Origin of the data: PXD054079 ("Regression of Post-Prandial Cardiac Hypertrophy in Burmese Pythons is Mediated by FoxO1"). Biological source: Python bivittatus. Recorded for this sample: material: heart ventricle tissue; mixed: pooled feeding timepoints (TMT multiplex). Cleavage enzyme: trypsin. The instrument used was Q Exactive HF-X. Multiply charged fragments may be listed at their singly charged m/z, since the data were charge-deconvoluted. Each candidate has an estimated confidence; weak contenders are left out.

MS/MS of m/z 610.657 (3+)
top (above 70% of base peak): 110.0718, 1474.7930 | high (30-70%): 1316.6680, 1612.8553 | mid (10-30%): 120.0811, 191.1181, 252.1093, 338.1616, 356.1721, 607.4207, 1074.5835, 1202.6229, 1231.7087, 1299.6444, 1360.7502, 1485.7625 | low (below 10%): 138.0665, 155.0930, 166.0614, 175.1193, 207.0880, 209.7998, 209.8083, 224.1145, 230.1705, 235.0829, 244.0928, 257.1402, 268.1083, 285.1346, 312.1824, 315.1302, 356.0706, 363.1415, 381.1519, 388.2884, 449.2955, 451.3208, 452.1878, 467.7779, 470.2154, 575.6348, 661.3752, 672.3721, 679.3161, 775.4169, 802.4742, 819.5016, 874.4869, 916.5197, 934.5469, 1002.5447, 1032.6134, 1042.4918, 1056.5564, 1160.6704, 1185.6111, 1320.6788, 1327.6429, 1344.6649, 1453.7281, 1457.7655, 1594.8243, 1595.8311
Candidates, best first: {"AFHNEAQVNPDRK[TMTpro]": 0.99}
Modified residues: a TMTpro tag on K13
Cleavages seen: 8 of 12
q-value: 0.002
Neutral mass: 1828.949 Da
Residues whose order the peaks leave open: A1-H3, V8-N9, P10-D11
Explained peaks:
- y1, 451.3208
- y2, 607.4207
- y4, 819.5016
- y6, 1032.6134
- y7, 1160.6704
- y8, 1231.7087
- y9, 1360.7502
- y10, 1474.7930
- b3, 356.1721
- b4, 470.2154
- y4-NH3, 802.4742
- y5-NH3, 916.5197
- y9-NH3²⁺, 672.3721
- y10-NH3, 1457.7655
- y11-NH3, 1594.8243
- b3-H2O, 338.1616
- a2, 191.1181
- int HN-CO, 224.1145
- int NE, 244.0928
- int HN, 252.1093
- int FH-CO, 257.1402
- int FH, 285.1346
- int NEA, 315.1302
- int HNE-H2O, 363.1415
- int HNE, 381.1519
- int HNEA, 452.1878
- imm. H, 110.0718
- imm. F, 120.0811